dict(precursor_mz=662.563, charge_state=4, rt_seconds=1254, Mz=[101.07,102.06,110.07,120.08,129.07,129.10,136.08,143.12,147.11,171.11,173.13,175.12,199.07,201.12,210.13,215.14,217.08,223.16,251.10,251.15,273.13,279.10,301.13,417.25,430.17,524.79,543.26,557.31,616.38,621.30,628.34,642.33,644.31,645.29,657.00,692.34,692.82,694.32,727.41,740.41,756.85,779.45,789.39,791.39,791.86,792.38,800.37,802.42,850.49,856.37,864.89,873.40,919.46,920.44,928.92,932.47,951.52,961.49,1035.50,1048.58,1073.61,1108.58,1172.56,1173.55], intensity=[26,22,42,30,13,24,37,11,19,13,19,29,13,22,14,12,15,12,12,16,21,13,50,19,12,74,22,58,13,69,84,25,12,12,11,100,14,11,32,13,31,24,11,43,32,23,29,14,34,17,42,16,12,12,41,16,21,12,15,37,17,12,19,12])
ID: HYEIVFM[Oxidation]VHPDQSEQVAGM[Oxidation]IER - 99%
Modifications: oxidation on M7 and oxidation on M19; Molecular formula: C115H175N31O37S2; Calculated mass: 2646.2207 Da; Intensity explained: 62%; Bond coverage: 15 of 21; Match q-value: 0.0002; Organism: Vibrio cholerae; Order not shown by the fragments: H1-Y2, F6-V8, P10-D11, G18-M19, I20-E21
Ion assignments:
mz,ion
175.12,y1
417.25,y3
621.30,y5
692.34,y6
919.46,y8
301.13,b2
430.17,b3
543.26,b4
642.33,b5
1035.50,b8
1172.56,b9
692.82,b11++
756.85,b12++
800.37,b13++
864.89,b14++
928.92,b15++
557.31,y5-CH4SO
628.34,y6-CH4SO
727.41,y7-CH4SO
791.86,b13-NH3++
856.37,b14-NH3++
273.13,a2
129.07,internal-AG
143.12,internal-VA-CO
171.11,internal-VA
199.07,internal-SE-H2O
217.08,internal-SE
101.07,Q immonium
102.06,E immonium
110.07,H immonium
120.08,F immonium
136.08,Y immonium

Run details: Species sampled: Vibrio cholerae O1 biovar El Tor str. N16961. Cleavage enzyme: trypsin. Run on Orbitrap Fusion Lumos.